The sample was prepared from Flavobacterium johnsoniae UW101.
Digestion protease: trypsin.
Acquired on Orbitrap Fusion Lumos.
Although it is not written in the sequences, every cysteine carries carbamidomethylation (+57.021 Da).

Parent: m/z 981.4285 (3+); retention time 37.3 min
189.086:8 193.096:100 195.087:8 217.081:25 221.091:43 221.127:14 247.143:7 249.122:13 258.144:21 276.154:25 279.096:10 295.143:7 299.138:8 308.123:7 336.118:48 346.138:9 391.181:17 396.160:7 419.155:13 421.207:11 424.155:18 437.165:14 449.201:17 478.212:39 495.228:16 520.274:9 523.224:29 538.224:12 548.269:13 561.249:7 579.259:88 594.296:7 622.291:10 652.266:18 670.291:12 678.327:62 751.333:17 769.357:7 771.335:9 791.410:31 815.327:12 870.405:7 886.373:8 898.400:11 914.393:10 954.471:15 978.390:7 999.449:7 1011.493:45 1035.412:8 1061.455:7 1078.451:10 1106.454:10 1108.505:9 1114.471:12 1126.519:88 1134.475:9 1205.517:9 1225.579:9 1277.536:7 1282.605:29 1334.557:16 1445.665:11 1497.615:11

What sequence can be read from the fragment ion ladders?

The precursor at m/z 981.4285, charge 3+, has a neutral mass of 2941.264 Da.

y ions, from the C-terminus, starting at water plus a proton (19.018):
y2 276.154: +257.136 = possibly A + W, or E + K, or R + T
y3 391.181: +115.027 = D
y4 478.212: +87.031 = S
y5 579.259: +101.047 = T
y6 678.327: +99.068 = V
y7 791.410: +113.083 = L/I
y8 954.471: +163.061 = Y
y9 1011.493: +57.022 = G
y10 1126.519: +115.026 = possibly D
y11 1225.579: +99.060 = V
y12 1282.605: +57.026 = G
y13 1445.665: +163.060 = Y
From the last y ion to the whole peptide (MH+): 1496.61 = a gap of unknown composition

b series | from N-terminus | start H+ (1.007):
b2 221.091: +220.084 = possibly G + Y
b3 336.118: +115.027 = D
b4 437.165: +101.047 = T
b ion 1106.454: +669.289 = a gap of unknown composition
b ion 1205.517: +99.063 = V
b ion 1334.557: +129.040 = E
b ion 1497.615: +163.058 = Y

That gives {220.084}DT{669.289}VEYYGV{115.026}GYLVTSD{257.136}; these steps do not settle the rest. Mass does not tell L from I, so L stands for either.

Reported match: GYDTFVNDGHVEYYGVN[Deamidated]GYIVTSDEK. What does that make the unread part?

- GY: calculated 220.085, observed 220.084
- FVNDGH: calculated 669.287, observed 669.289
- N[Deamidated]: calculated 115.027, observed 115.026
- EK: calculated 257.138, observed 257.136
Calculated mass 2941.293 Da; observed 2941.264 Da.

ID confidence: 99%
Annotated peaks:
* 193.096 = a2
* 1126.519 = y10
* 579.259 = y5
* 678.327 = y6
* 336.118 = b3
* 1011.493 = y9
* 221.091 = b2
* 478.212 = y4
* 791.410 = y7
* 1282.605 = y12
* 217.081 = internal DT
* 276.154 = y2
* 258.144 = y2-18
* 424.155 = internal NDGH
* 449.201 = internal N[Deamidated]GYI
* 391.181 = y3
* 1334.557 = b12
* 954.471 = y8
* 221.127 = internal TF-28
* 437.165 = b4
* 249.122 = internal TF
* 419.155 = b4-18
* 1445.665 = y13
* 1497.615 = b13
* 1106.454 = b10
* 1078.451 = a10
* 279.096 = internal YD
* 1108.505 = y10-18
* 1225.579 = y11
* 1205.517 = b11
* 189.086 = internal TS
* 195.087 = internal GH
* 308.123 = a3
* 247.143 = internal FV
* 561.249 = y5-18